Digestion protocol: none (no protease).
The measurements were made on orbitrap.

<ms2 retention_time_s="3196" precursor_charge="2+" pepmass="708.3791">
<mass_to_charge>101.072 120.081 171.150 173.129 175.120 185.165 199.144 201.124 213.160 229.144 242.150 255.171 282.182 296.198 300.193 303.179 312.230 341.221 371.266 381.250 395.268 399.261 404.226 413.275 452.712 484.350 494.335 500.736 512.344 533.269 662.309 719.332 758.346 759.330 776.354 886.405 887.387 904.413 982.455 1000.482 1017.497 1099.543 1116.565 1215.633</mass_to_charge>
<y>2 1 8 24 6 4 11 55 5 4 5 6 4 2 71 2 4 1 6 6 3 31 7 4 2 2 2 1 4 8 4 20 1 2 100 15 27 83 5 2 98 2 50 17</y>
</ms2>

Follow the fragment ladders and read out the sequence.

Precursor m/z = 708.3791, charge = 2+, neutral mass = 1414.744 Da.

y series read C-terminus first; origin at water plus a proton (19.018):
y1 175.120: +156.102 = R
y2 303.179: +128.059 = Q
y3 404.226: +101.047 = T
y4 533.269: +129.043 = E
y5 662.309: +129.040 = E
y6 719.332: +57.023 = G
y7 776.354: +57.022 = G
y8 904.413: +128.059 = Q
y9 1017.497: +113.084 = L/I
y10 1116.565: +99.068 = V
y11 1215.633: +99.068 = V
What is left from the last y ion to MH+: 200.12 = a gap that fits L/I + S, or T + V (order open)

Here is the b series, read from the N-terminus and starting from a proton (1.007):
b2 201.124: +200.117 = a gap that fits L/I + S, or T + V (order open)
b3 300.193: +99.069 = V
b4 399.261: +99.068 = V
b5 512.344: +113.083 = L/I

The steps fix <gap 200.117>VVLQGGEETQR, where a mass stands for residues that they leave open. Each L may be isoleucine.

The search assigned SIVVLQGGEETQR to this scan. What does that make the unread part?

The gap of 200.117 is SI, calculated 200.116.
Total: 1414.742 Da calculated, 1414.744 Da from the precursor.

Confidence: 99%
Assignments: imm Q at 101.072, internal-VV-CO at 171.150, a2 at 173.129, y1 at 175.120, internal-IV-CO at 185.165, internal-VV at 199.144, b2 at 201.124, internal-IV at 213.160, internal-LQ at 242.150, b3-H2O at 282.182, b3 at 300.193, y2 at 303.179, internal-IVV at 312.230, internal-VLQ at 341.221, a4 at 371.266, b4-H2O at 381.250, b4 at 399.261, y3 at 404.226, y8++ at 452.712, a5 at 484.350, b5-H2O at 494.335, y9-NH3++ at 500.736, b5 at 512.344, y4 at 533.269, y5 at 662.309, y6 at 719.332, y7-H2O at 758.346, y7-NH3 at 759.330, y7 at 776.354, y8-H2O at 886.405, y8-NH3 at 887.387, y8 at 904.413, y9 at 1017.497, y10-NH3 at 1099.543, y10 at 1116.565, y11 at 1215.633